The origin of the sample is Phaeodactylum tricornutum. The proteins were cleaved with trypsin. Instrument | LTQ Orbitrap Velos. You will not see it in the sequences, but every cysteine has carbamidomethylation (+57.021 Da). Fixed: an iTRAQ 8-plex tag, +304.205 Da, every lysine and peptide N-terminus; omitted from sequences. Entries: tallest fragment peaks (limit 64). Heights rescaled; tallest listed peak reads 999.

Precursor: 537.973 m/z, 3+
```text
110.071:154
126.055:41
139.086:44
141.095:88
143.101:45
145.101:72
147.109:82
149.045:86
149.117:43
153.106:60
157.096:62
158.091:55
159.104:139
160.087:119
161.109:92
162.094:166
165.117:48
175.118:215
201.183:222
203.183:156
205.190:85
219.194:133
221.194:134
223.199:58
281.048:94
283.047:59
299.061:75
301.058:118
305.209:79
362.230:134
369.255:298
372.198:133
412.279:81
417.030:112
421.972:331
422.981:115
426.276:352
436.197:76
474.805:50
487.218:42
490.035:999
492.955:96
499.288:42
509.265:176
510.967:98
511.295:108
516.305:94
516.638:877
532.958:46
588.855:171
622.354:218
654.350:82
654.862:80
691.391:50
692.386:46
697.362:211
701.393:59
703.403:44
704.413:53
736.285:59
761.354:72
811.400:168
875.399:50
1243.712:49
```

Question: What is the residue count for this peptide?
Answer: It contains 8 residues.

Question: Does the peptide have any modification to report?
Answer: The answer is yes: oxidation on M6.

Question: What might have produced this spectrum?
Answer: KNPIDM[Oxidation]NR [90%]; KNPSSWER [10%]
The fragments do not clearly separate these candidates.

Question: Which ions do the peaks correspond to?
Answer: prec-CH4SO+++ (516.638) | b2++ (426.276) | b1++ (369.255) | y1+ (175.118) | y6-CH4SO+ (697.362) | b5++ (588.855) | y7-CH4SO+ (811.400) | y3-CH4SO+ (372.198) | tag ion (305.209) | y3+ (436.197) | y6+ (761.354) | y1-NH3+ (158.091) | b3++ (474.805) | y7+ (875.399)